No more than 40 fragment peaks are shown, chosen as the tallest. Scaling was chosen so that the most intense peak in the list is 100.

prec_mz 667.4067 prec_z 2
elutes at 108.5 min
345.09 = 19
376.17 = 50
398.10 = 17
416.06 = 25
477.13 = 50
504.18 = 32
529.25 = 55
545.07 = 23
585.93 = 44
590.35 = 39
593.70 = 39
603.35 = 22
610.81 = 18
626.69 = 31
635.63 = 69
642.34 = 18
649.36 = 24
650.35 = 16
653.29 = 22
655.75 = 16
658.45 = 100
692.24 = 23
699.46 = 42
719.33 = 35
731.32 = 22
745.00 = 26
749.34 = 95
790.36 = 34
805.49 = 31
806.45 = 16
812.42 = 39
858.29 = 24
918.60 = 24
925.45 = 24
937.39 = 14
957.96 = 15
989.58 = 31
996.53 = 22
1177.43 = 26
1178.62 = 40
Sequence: [TMT6plex]-DAIIGILAYR
Match confidence: confident, 99%
Competing matches: none close
Mods: a TMT 6/10/11-plex tag on the N-terminus
Calculated monoisotopic mass: 1332.7968 Da
Cleavages seen: 8 of 9
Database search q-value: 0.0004
From protein: Annexin A4 (Anxa4, P97429)
Observed mass: 1332.799 Da
Residues whose order the peaks leave open: Y9-R10
Peak assignments:
345.09 = 19 b1
376.17 = 50 ?
398.10 = 17 b2-H2O
416.06 = 25 b2
477.13 = 50 ?
504.18 = 32 y4-H2O
529.25 = 55 b3
545.07 = 23 ?
585.93 = 44 ?
590.35 = 39 ?
593.70 = 39 ?
603.35 = 22 ?
610.81 = 18 ?
626.69 = 31 ?
635.63 = 69 y5
642.34 = 18 b4
649.36 = 24 ?
650.35 = 16 ?
653.29 = 22 ?
655.75 = 16 ?
658.45 = 100 p-H2O++
692.24 = 23 y6
699.46 = 42 b5
719.33 = 35 ?
731.32 = 22 ?
745.00 = 26 ?
749.34 = 95 ?
790.36 = 34 ?
805.49 = 31 y7
806.45 = 16 y7 M+1
812.42 = 39 b6
858.29 = 24 ?
918.60 = 24 y8
925.45 = 24 b7
937.39 = 14 ?
957.96 = 15 ?
989.58 = 31 y9
996.53 = 22 b8
1177.43 = 26 ?
1178.62 = 40 ?

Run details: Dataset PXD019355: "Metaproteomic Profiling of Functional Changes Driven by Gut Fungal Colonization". Sample organism: Mus musculus. Cleaved with trypsin. Fragmentation was carried out by CID, with Orbitrap Fusion Lumos as the instrument. MS2 resolution: low (0.5 m/z tolerance).